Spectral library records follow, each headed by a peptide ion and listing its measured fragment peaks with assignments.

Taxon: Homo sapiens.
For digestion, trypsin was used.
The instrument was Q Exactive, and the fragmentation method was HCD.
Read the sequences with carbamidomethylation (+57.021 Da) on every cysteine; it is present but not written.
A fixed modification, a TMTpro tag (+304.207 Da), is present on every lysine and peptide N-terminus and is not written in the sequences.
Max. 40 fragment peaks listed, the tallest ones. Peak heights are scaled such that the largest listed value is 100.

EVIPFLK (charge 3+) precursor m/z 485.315
{120.081, 100} = F immonium
{434.258, 84} = b1
{533.326, 83} = b2
{451.320, 55} = y1
{646.410, 40} = b3
{564.405, 38} = y2
{217.134, 36} = int PF-CO
{508.289, 25}
{505.331, 17} = a2
{654.343, 16}
{136.076, 16}
{245.129, 15} = int PF
{655.356, 15}
{175.119, 15}
{711.473, 14} = y3
{305.214, 13} = intact tag
{468.278, 12}
{406.262, 11} = a1
{230.171, 9}
{597.321, 8}
{321.156, 8}
{618.415, 7} = a3
{103.055, 7}
{808.526, 6} = y4
{635.369, 5}
{773.417, 5}
{440.284, 5}
{420.242, 5}
{491.282, 5}
{433.254, 4}
{158.092, 4}
{617.359, 4}
{206.093, 4}
{233.180, 4}
{102.056, 4} = E immonium
{532.326, 4}
{143.118, 4}
{451.268, 4}
{338.182, 3}
{233.165, 3}
Match probability: 0.99

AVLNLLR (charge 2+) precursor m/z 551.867
{941.591, 100}
{175.119, 85} = y1
{948.609, 80}
{947.611, 65}
{702.447, 48} = b4
{475.320, 32} = b2
{588.404, 20} = b3
{376.251, 19} = b1
{924.566, 18}
{228.134, 18} = int LN
{271.176, 14} = y2-NH3
{498.303, 13} = y4-NH3
{158.092, 13} = y1-NH3
{930.584, 11}
{341.218, 11} = int LNL
{327.202, 10} = int VLN
{815.530, 10} = b5
{110.072, 9}
{156.113, 9}
{418.298, 8}
{727.483, 8} = y6
{305.214, 7} = intact tag
{348.255, 7} = a1
{112.087, 7} = R-NH3 immonium
{401.289, 7} = y3
{116.071, 6}
{384.260, 6} = y3-NH3
{136.076, 6}
{976.609, 6}
{637.369, 6}
{628.414, 5} = y5
{120.081, 5}
{215.116, 5}
{320.204, 5}
{870.551, 5}
{288.203, 5} = y2
{531.381, 5}
{873.560, 5}
{515.330, 5} = y4
{230.170, 5}
Match probability: 0.99